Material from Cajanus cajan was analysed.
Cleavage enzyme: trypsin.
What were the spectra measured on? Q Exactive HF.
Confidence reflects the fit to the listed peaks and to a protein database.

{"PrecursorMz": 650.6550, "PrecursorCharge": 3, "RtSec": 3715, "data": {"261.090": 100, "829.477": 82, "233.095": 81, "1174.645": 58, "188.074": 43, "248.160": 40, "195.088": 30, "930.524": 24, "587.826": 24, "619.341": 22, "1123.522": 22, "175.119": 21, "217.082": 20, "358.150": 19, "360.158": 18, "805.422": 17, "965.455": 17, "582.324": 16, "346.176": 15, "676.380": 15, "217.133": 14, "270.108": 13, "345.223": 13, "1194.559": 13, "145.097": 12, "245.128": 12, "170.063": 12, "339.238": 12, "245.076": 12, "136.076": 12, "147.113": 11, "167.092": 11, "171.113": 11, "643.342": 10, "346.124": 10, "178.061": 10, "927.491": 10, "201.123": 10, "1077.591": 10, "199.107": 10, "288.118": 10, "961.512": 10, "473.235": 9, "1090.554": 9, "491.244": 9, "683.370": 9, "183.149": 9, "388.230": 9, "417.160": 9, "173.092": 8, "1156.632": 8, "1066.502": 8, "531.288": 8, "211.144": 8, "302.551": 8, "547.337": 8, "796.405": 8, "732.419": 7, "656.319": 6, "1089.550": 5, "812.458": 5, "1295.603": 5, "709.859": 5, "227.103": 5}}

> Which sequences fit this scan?
MEVATDEPFTPIKQDTK [almost certain]

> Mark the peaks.
y1 147.11, internal VA 171.11, y3-H2O^2 173.09, internal PI-CO 183.15, internal TP 199.11, internal PI 211.14, internal TD 217.08, internal PF-CO 217.13, internal EP 227.10, a2 233.10, internal DE 245.08, internal PF 245.13, y2 248.16, b2 261.09, internal ATD-H2O 270.11, internal ATD 288.12, internal PIK 339.24, internal TDE 346.12, internal PFT 346.18, b3 360.16, internal ATDE 417.16, y4-H2O 473.24, y4 491.24, internal PIKQD 582.32, y10^2 587.83, y5 619.34, y11-H2O^2 643.34, internal PIKQDT 683.37, y12^2 709.86, y6 732.42, y7 829.48, y8 930.52, y9 1077.59, y10-H2O 1156.63, y10 1174.65
Another precursor seems to contribute: GHYLNATAGTC[Carbamidomethyl]EEMIKR/3 at m/z 650.98, with y1 175.12, b2 195.09, b3 358.15, y4 547.34, b6 656.32, y5 676.38, y6 805.42, y7 965.46, y8 1066.50, y9 1123.52, y10 1194.56, y11 1295.60